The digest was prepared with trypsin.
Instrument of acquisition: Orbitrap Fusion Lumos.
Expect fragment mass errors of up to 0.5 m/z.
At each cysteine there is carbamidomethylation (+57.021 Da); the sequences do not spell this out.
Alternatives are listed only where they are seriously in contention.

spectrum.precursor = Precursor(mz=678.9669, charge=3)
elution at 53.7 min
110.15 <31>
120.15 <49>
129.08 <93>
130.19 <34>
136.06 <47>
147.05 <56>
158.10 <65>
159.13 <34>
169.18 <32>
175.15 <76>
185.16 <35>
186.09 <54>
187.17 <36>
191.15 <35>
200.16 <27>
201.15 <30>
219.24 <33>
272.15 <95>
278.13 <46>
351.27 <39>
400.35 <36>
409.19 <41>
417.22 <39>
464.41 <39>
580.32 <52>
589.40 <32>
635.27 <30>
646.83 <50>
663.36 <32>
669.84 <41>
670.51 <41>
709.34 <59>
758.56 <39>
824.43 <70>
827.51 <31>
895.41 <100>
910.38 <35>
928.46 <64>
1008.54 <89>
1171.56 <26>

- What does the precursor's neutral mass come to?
  2033.879 Da; that is (m/z − 1.00728) times 3.

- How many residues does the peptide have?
  17 amino acid residues.

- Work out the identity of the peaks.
  175.15,y1
417.22,y3
580.32,y4
709.34,y5
824.43,y6
895.41,y7
1008.54,y8
219.24,b2
928.46,b8
200.16,y3-H2O²⁺
201.15,b2-H2O
635.27,b6-H2O
191.15,a2
120.15,imm F
136.06,imm Y

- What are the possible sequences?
  FATEGM(+15.99)M(+15.99)QVLADEYQNR (99%)

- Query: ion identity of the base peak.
  For m/z 895.41, the assignment is y7: the last 7 residues (ADEYQNR), charge 1+.

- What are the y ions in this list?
  y1, y3, y4, y5, y6, y7 and y8.